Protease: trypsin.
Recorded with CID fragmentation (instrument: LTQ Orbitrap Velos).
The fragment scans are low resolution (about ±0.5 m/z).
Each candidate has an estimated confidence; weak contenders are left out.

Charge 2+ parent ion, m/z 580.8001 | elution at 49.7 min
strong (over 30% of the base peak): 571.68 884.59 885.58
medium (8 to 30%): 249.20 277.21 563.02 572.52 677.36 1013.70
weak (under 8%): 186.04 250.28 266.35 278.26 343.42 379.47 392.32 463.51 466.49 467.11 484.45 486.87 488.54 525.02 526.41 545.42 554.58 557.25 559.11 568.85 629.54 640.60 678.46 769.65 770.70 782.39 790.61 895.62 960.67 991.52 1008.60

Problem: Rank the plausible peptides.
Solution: FEDENFILK(+6)
Confidence in the match: 99%

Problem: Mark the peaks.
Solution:
266.35	y2+
379.47	y3+
640.60	y5+
769.65	y6+
884.59	y7+
1013.70	y8+
277.21	b2+
392.32	b3+
782.39	b6+
895.62	b7+
1008.60	b8+
991.52	b8-NH3+
249.20	a2+
571.68	precursor-H2O++
770.70	y6+ isotope
885.58	y7+ isotope

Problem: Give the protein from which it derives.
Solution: Peptidyl-prolyl cis-trans isomerase A (PPIA, P62937), residues 83 to 91.

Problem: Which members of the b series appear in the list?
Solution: b2, b3, b6, b7 and b8.

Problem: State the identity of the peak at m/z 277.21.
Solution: m/z 277.21, ion b2+, the first 2 residues (FE), charge 1+.

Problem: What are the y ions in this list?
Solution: y2, y3, y5, y6, y7 and y8.